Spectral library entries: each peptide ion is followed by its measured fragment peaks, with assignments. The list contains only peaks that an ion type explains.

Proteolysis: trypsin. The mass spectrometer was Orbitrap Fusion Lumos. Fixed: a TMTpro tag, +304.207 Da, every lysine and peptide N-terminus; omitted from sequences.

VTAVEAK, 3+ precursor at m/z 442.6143
201.12 3 int VE-28
226.16 5 y1(2+)
229.12 3 int VE
261.68 4 y2(2+)
305.21 11 tag ion
376.29 4 a1
404.28 19 b1
451.32 61 y1
453.27 8 y6-17(2+)
487.32 20 b2-18
505.33 33 b2
522.36 44 y2
548.37 11 a3
558.36 14 b3-18
576.37 100 b3
633.39 8 y3-18
647.44 5 a4
651.40 25 y3
675.44 29 b4
776.48 1 a5
804.48 6 b5
Est. probability: 95%

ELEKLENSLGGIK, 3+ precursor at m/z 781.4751
305.21 23 tag ion
434.26 41 b1
451.32 96 y1
547.34 14 b2
554.85 37 b4(2+)
564.40 29 y2
611.39 34 b5(2+)
621.42 38 y3
675.91 45 b6(2+)
676.38 26 b3
678.45 100 y4
732.93 39 b7(2+)
775.47 22 prec-18(3+)
775.80 37 prec-17(3+)
776.45 52 b8(2+)
791.53 30 y5
823.98 13 b9-18(2+)
832.99 39 b9(2+)
834.02 13 y10(2+)
861.50 20 b10(2+)
878.56 29 y6
890.01 40 b11(2+)
898.54 11 y11(2+)
946.55 29 b12(2+)
955.08 14 y12(2+)
992.60 33 y7
1121.65 23 y8
1234.73 17 y9
1350.81 9 b6
Est. probability: 99%

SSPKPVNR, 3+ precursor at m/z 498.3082
175.12 43 y1
272.14 10 y2-17
289.16 5 y2
305.22 10 tag ion
392.25 12 b1
468.25 16 y4-17
479.28 18 b2
485.28 26 y4
492.31 10 prec-18(3+)
492.64 11 prec-17(3+)
504.82 100 b4(2+)
507.82 23 y6(2+)
551.34 17 y7(2+)
1014.64 12 y6
Est. probability: 99%

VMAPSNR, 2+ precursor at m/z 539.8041
175.12 44 y1
272.13 18 y2-17
289.16 9 y2
299.13 7 int PSN
305.21 16 tag ion
376.29 15 a1
404.28 49 b1
456.22 94 y4-17
473.25 42 y4
527.25 19 y5-17
530.79 9 prec-18(2+)
535.32 80 b2
544.28 21 y5
578.36 10 a3
606.36 100 b3
658.29 8 y6-17
675.32 62 y6
772.43 9 b5-18
790.44 11 b5
Est. probability: 99%